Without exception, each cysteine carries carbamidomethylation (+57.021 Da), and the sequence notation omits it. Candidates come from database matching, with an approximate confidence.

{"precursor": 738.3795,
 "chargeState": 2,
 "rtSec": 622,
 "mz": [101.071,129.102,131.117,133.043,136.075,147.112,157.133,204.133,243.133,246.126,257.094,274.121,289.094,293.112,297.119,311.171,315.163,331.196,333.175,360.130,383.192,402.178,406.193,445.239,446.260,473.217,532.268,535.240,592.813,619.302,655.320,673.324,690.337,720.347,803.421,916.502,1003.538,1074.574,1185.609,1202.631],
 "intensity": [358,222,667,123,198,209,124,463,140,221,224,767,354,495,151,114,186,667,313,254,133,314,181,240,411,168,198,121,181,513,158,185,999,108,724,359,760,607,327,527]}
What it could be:
1) LCQASLIASSNPSK: very strong
Elemental formula: C61H106N18O22S
Calculated monoisotopic mass: 1474.7450 Da
Explained intensity: 70%
Bond coverage: 11 of 13
Source protein: Talin-A (talA, P0CE95)
Residues whose order the peaks leave open: L1-C2, P12-S13
Ion assignments:
immonium Q: 101.071
y1-H2O: 129.102
immonium C(cam): 133.043
y1: 147.112
a2: 246.126
b2: 274.121
internal CQ: 289.094
y3: 331.196
internal CQA: 360.130
b3: 402.178
y4: 445.239
b4: 473.217
y5: 532.268
y12-H2O^2+: 592.813
y6: 619.302
b6-H2O: 655.320
b6: 673.324
y7: 690.337
y8: 803.421
y9: 916.502
y10: 1003.538
y11: 1074.574
y12-NH3: 1185.609
y12: 1202.631

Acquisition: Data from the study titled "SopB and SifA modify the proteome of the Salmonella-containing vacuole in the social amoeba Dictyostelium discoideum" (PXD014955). The study covers Dictyostelium discoideum and Salmonella enterica subsp. enterica serovar Typhimurium str. 14028S. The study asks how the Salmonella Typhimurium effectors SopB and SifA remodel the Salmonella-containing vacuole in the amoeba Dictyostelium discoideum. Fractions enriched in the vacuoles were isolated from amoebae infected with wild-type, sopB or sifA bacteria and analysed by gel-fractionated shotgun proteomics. Sample details: fraction: gel slice 2. Enzyme: trypsin. The spectra come from Q Exactive, and fragmentation was by HCD.